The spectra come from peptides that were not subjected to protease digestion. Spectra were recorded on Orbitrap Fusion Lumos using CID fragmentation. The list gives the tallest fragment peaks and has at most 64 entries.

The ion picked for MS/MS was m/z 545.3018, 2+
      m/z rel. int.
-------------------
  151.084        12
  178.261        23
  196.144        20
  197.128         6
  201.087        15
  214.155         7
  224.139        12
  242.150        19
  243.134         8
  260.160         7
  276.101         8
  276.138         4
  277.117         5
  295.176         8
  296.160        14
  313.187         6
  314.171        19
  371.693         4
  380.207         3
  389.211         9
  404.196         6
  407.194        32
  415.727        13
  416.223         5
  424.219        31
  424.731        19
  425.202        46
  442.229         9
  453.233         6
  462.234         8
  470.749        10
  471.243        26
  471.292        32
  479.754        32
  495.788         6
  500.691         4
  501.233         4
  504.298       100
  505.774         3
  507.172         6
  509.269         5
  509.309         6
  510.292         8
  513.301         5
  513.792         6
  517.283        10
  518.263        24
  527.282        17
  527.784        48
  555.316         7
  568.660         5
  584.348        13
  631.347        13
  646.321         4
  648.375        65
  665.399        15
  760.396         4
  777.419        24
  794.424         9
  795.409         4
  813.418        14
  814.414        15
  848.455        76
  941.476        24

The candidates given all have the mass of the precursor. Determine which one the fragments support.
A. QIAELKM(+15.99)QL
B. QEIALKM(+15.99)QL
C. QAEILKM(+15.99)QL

A
In terms of matched b and y ions, the counts are 13 for A, 7 for B and 7 for C.

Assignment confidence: almost certain
Fragment assignments:
* 201.087 = AE internal
* 214.155 = a2
* 224.139 = b2-18
* 242.150 = b2
* 243.134 = y2-17
* 260.160 = y2
* 276.101 = M(+15.99)Q internal
* 276.138 = KM(+15.99) internal
* 295.176 = b3-18
* 296.160 = b3-17
* 313.187 = b3
* 314.171 = IAE internal
* 380.207 = y6-18^2
* 389.211 = y6^2
* 404.196 = KM(+15.99)Q internal
* 407.194 = y3
* 415.727 = b7^2
* 424.219 = b4-18
* 424.731 = y7^2
* 425.202 = b4-17
* 442.229 = b4
* 470.749 = b8-18^2
* 471.243 = b8-17^2
* 471.292 = y4-64
* 479.754 = b8^2
* 513.301 = precursor-64^2
* 517.283 = y4-18
* 518.263 = y4-17
* 555.316 = b5
* 631.347 = y5-17
* 648.375 = y5
* 665.399 = b6-18
* 760.396 = y6-17
* 777.419 = y6
* 813.418 = b7-17
* 848.455 = y7
* 941.476 = b8-17